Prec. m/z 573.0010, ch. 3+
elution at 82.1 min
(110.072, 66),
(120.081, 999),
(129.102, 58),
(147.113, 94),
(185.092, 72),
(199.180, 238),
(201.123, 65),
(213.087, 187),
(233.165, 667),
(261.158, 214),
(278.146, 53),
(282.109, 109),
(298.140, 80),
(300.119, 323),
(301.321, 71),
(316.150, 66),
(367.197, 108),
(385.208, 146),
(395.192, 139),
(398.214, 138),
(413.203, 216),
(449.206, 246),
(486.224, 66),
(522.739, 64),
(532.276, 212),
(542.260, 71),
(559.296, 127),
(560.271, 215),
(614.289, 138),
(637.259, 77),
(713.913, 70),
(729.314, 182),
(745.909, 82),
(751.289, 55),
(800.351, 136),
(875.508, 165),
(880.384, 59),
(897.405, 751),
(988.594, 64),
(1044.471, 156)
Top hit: LIGNM[+15.9949]ALLPLRSQFK
Probability: 90%
Calculated monoisotopic mass: 1715.9756 Da
Share of listed intensity explained: 25%
Bonds covered: 4 of 14
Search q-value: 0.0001
Protein's organism: Mus musculus
Observed mass: 1715.981 Da
Residues the ladder does not order: G3-L7, P9-F14
Peak assignments: y1 at 147.11 | y7 at 875.51 | y8 at 988.59 | y13++ at 745.91 | y1-H2O at 129.10 | y13-CH4SO++ at 713.91 | a2 at 199.18 | imm. F at 120.08
Probable co-eluting peptide: LFPDSLFPADSEHNK (3+), giving b2 at 261.16 | y3 at 398.21 | b5 at 560.27 | y5 at 614.29 | y6 at 729.31 | y7 at 800.35 | y8 at 897.41 | y9 at 1044.47

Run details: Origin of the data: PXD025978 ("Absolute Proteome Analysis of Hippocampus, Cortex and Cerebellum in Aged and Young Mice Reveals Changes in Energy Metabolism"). Organism(s): Mus musculus. Recorded for this sample: strain: C57BL/10J; extract: SDS lysate, MED FASP LysC and trypsin digest. enzyme=trypsin. Run on Q Exactive HF, fragmented with HCD.